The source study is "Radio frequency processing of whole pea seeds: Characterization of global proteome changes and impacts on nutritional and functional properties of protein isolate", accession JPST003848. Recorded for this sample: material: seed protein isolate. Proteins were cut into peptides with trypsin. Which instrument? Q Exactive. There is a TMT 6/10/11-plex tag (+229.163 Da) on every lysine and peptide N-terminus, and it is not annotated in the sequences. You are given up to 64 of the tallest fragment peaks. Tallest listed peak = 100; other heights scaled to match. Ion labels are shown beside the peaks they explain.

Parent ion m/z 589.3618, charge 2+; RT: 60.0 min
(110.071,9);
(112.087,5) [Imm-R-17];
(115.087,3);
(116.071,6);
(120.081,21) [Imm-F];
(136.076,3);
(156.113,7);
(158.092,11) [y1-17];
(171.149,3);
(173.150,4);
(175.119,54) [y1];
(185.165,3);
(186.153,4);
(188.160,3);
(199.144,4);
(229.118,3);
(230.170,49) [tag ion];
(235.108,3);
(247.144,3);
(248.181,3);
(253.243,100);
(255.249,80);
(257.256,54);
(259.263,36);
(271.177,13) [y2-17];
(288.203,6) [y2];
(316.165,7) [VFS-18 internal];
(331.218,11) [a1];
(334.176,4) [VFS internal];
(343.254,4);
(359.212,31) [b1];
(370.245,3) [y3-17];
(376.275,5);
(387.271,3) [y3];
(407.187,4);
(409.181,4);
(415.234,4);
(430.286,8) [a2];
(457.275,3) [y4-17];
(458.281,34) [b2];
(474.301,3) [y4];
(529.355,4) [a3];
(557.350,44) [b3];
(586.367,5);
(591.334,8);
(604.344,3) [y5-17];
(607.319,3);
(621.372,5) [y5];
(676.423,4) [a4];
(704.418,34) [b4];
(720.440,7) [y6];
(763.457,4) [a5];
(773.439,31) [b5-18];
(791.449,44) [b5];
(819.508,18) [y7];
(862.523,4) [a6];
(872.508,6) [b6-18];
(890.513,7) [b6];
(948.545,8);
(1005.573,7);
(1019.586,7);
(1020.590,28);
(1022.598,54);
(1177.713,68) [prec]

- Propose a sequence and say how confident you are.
  1. EVVFSVLR (confident)

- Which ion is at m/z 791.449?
  m/z 791.449 = b5; the first 5 residues (EVVFS), charge 1+.

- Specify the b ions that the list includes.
  b1, b2, b3, b4, b5 and b6.

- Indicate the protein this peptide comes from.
  GS catalytic domain-containing protein (KIW84_062061, A0A9D4W628, Pisum sativum), residues 350 to 357.

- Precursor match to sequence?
  Calculated m/z: 589.3608; error: +1.8 ppm.